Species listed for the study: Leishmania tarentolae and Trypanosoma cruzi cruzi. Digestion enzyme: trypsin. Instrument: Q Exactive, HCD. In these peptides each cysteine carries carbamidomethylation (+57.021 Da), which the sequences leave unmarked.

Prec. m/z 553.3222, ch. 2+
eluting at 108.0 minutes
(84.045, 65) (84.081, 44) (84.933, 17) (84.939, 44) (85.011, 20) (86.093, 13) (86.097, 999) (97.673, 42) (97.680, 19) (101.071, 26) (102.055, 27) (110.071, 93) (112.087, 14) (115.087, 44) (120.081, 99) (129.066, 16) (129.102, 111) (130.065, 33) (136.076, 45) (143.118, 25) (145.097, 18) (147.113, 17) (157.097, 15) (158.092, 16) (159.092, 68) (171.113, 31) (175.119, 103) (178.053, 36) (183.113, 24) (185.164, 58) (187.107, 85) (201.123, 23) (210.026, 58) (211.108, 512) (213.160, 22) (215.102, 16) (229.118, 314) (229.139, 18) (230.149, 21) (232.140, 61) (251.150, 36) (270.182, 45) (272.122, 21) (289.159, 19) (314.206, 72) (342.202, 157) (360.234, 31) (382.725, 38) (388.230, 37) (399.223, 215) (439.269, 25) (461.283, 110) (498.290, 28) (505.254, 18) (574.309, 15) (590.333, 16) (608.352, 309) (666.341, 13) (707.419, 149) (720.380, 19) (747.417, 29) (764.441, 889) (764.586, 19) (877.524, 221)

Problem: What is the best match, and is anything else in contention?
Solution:
1) [Acetyl]-SVIGVFTKGR (prob. 0.99)

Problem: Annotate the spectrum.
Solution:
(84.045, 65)[?] (84.081, 44)[Imm-K-NH3] (84.933, 17)[?] (84.939, 44)[?] (85.011, 20)[?] (86.093, 13)[?] (86.097, 999)[Imm-L/I] (97.673, 42)[?] (97.680, 19)[?] (101.071, 26)[?] (102.055, 27)[a1] (110.071, 93)[?] (112.087, 14)[Imm-R-NH3] (115.087, 44)[?] (120.081, 99)[Imm-F] (129.066, 16)[?] (129.102, 111)[int(GV-CO)] (130.065, 33)[?] (136.076, 45)[?] (143.118, 25)[int(IG-CO)] (145.097, 18)[?] (147.113, 17)[?] (157.097, 15)[int(GV)] (158.092, 16)[y1-NH3] (159.092, 68)[?] (171.113, 31)[int(IG)] (175.119, 103)[y1] (178.053, 36)[?] (183.113, 24)[?] (185.164, 58)[int(VI-CO)] (187.107, 85)[?] (201.123, 23)[a2] (210.026, 58)[?] (211.108, 512)[b2-H2O] (213.160, 22)[int(VI)] (215.102, 16)[?] (229.118, 314)[b2] (229.139, 18)[?] (230.149, 21)[int(TK)] (232.140, 61)[y2] (251.150, 36)[?] (270.182, 45)[int(VIG)] (272.122, 21)[?] (289.159, 19)[?] (314.206, 72)[a3] (342.202, 157)[b3] (360.234, 31)[y3] (382.725, 38)[y7^2+] (388.230, 37)[?] (399.223, 215)[b4] (439.269, 25)[y8^2+] (461.283, 110)[y4] (498.290, 28)[b5] (505.254, 18)[?] (574.309, 15)[?] (590.333, 16)[?] (608.352, 309)[y5] (666.341, 13)[?] (707.419, 149)[y6] (720.380, 19)[?] (747.417, 29)[y7-NH3] (764.441, 889)[y7] (764.586, 19)[?] (877.524, 221)[y8]

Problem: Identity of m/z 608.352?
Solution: m/z 608.352: y5, the last 5 residues (FTKGR), charge 1+.